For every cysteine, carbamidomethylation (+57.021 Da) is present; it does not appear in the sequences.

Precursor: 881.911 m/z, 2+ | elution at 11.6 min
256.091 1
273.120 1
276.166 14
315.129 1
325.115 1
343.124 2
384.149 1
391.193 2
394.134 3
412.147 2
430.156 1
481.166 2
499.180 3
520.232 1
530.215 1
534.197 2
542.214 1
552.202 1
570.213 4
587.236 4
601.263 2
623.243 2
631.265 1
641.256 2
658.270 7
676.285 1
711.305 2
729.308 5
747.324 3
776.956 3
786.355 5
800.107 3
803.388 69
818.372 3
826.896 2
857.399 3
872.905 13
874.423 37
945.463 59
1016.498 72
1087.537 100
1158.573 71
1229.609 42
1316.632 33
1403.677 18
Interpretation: QGSSSSAAAAAAPSVEDTR [0.99]
Theoretical neutral mass: 1761.8129 Da | Matched intensity: 92% | Source protein: Uncharacterized protein (PPAR00522_LOCUS12824, A0A7S0V0L4) | Residues: 289-307
Matched peaks: 276.166 is y2 | 391.193 is y3 | 520.232 is y4 | 803.388 is y7 | 874.423 is y8 | 945.463 is y9 | 1016.498 is y10 | 1087.537 is y11 | 1158.573 is y12 | 1229.609 is y13 | 1316.632 is y14 | 1403.677 is y15 | 273.120 is b3 | 676.285 is b8 | 747.324 is b9 | 786.355 is y7-NH3 | 857.399 is y8-NH3 | 256.091 is b3-NH3 | 343.124 is b4-NH3 | 430.156 is b5-NH3 | 587.236 is b7-H2O | 729.308 is b9-H2O | 872.905 is precursor-H2O++

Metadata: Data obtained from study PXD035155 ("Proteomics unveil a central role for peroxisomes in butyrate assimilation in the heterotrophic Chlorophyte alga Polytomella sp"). Derived from Polytomella sp. SAG 198.80. Protease for the digest: trypsin. Acquisition was done on Q Exactive HF.